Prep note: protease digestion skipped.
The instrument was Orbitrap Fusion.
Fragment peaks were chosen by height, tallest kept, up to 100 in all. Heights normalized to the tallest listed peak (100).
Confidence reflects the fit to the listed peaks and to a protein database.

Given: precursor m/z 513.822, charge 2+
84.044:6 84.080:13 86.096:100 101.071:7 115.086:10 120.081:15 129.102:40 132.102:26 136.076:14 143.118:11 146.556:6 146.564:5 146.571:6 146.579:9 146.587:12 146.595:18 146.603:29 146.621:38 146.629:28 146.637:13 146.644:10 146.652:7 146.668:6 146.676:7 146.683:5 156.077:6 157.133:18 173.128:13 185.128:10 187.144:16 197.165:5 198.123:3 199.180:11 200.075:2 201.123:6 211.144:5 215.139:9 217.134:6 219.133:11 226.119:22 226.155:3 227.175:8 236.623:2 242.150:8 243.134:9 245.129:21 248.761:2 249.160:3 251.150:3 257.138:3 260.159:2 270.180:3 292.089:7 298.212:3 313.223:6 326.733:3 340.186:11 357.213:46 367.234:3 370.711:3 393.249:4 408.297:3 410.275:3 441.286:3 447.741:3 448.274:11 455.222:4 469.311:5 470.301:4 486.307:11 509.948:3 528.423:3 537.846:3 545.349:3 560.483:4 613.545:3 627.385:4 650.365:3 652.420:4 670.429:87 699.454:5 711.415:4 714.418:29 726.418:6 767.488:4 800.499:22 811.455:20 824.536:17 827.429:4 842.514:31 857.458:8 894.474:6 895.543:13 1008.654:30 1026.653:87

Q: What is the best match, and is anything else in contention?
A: ALKPFLPQL (almost certain, 99%)

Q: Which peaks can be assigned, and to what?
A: 132.102 = y1+ +L; 260.159 = y2+ +Q; 357.213 = y3+ +P; 470.301 = y4+ +L; 714.418 = y6+ +PF; 842.514 = y7+ +K; 185.128 = b2+ +AL; 313.223 = b3+ +K; 410.275 = b4+ +P; 670.429 = b6+ +FL; 767.488 = b7+ +P; 895.543 = b8+ +Q; 448.274 = b8++; 242.150 = y2-H2O+; 243.134 = y2-NH3+; 340.186 = y3-NH3+; 393.249 = b4-NH3+; 652.420 = b6-H2O+; 157.133 = a2+; 486.307 = internal-LKPF; 84.044 = immonium Q-NH3; 84.080 = immonium K-NH3; 86.096 = immonium L/I; 101.071 = immonium Q; 120.081 = immonium F

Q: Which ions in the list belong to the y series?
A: y1, y2, y3, y4, y6 and y7.

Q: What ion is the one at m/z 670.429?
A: The ion b6+ accounts for m/z 670.429: the first 6 residues (ALKPFL), charge 1+.

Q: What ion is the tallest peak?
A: The peak at m/z 86.096 is the ion immonium L/I, which here means the immonium ion of leucine or isoleucine.

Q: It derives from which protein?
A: Stalled ribosome sensor GCN1 (GCN1, Q92616), residues 2340 to 2348.